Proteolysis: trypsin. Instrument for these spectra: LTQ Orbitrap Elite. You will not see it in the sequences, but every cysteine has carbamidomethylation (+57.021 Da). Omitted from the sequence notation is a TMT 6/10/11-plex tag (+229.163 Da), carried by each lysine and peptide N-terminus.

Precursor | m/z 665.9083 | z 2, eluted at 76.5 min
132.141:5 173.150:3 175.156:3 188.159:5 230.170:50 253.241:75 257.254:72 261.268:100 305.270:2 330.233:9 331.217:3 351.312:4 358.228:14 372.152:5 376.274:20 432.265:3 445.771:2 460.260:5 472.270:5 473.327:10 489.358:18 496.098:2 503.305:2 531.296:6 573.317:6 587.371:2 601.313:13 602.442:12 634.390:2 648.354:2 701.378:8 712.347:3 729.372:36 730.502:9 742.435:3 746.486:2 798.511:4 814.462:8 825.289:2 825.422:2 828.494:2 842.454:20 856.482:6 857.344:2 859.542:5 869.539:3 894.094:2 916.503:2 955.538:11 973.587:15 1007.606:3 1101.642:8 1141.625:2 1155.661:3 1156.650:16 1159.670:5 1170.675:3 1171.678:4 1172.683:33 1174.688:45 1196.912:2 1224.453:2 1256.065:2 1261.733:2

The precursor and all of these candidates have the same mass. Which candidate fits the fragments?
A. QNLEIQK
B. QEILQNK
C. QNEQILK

It's C: QNEQILK. Matches among the b and y ions: 6 for A, 4 for B and 12 for C.

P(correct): 0.99
Peak annotations: intact tag 230.170, b4 729.372, y1 376.274, b5 842.454, y2 489.358, y6 973.587, b1 358.228, b3 601.313, y3 602.442, b6 955.538, a1 330.233, y4 730.502, a4 701.378, a5 814.462, a3 573.317, y5 859.542, int. NEQ 372.152, b2 472.270, b4-17 712.347, b5-17 825.422